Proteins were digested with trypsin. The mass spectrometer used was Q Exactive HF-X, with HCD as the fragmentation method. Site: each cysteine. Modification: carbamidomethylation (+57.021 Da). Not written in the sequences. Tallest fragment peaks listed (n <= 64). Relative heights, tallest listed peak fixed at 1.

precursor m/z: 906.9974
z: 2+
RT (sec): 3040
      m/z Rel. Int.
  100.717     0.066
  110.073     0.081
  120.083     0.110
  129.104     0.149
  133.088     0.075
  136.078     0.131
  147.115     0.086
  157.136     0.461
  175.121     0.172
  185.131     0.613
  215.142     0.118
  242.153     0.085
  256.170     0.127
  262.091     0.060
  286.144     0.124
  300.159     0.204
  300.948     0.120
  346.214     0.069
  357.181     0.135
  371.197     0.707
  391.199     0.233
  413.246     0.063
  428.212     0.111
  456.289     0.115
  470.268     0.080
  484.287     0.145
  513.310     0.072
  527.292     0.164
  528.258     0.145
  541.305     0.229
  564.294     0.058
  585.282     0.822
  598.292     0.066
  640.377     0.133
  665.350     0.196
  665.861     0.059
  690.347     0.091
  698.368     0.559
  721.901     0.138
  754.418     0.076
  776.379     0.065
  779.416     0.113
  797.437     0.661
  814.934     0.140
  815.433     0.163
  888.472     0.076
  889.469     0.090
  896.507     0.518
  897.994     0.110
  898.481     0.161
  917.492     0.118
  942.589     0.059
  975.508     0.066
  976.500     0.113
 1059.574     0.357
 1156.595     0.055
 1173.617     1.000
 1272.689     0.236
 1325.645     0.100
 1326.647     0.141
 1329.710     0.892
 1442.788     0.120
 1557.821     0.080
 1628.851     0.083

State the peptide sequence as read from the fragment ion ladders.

Given a precursor m/z of 906.9974 and a charge of 2+, the neutral mass equals 1811.980 Da.

The y series is read from the C-terminus and starts from water plus a proton (19.018):
y1 175.121: +156.103 = R
y3 391.199: +216.078 = a gap, perhaps D + T, or E + S
y4 528.258: +137.059 = H
y5 585.282: +57.024 = G
y6 698.368: +113.086 = L/I
y7 797.437: +99.069 = V
y8 896.507: +99.070 = V
y9 1059.574: +163.067 = Y
y10 1173.617: +114.043 = N
y11 1272.689: +99.072 = V
y12 1329.710: +57.021 = G
y13 1442.788: +113.078 = L/I
y14 1557.821: +115.033 = D
y15 1628.851: +71.030 = A
Taking the last y ion from MH+ leaves 184.14 = a gap, perhaps A + L/I

b-ion ladder, read starting at the N-terminus, from a single proton (1.007):
b2 185.131: +184.124 = a gap, perhaps A + L/I
b3 256.170: +71.039 = A
b4 371.197: +115.027 = D
b5 484.287: +113.090 = L/I
b6 541.305: +57.018 = G
b7 640.377: +99.072 = V
b8 754.418: +114.041 = N
b9 917.492: +163.074 = Y

These singly charged ions give only part of the sequence: <gap 184.124>ADLGVNYVVLGH<gap 216.078>R. Leu and Ile weigh the same, so both are written L.

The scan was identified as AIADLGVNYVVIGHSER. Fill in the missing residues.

184.124: AI, 184.121 by calculation
216.078: SE, 216.075 by calculation
The whole peptide comes to 1811.953 Da, against 1811.980 measured.

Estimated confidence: 0.99
Assigned peaks:
110.073	imm H
136.078	imm Y
157.136	a2
175.121	y1
185.131	b2
256.170	b3
286.144	internal DLG
300.159	internal IAD
357.181	internal ADLG
371.197	b4
391.199	y3
413.246	internal IADL
456.289	a5
484.287	b5
513.310	a6
528.258	y4
541.305	b6
585.282	y5
640.377	b7
698.368	y6
721.901	y13++
754.418	b8
779.416	y14++
797.437	y7
814.934	y15++
815.433	y15++ 13C
896.507	y8
897.994	prec-H2O++
898.481	prec-NH3++
917.492	b9
1059.574	y9
1156.595	y10-NH3
1173.617	y10
1272.689	y11
1329.710	y12
1442.788	y13
1557.821	y14
1628.851	y15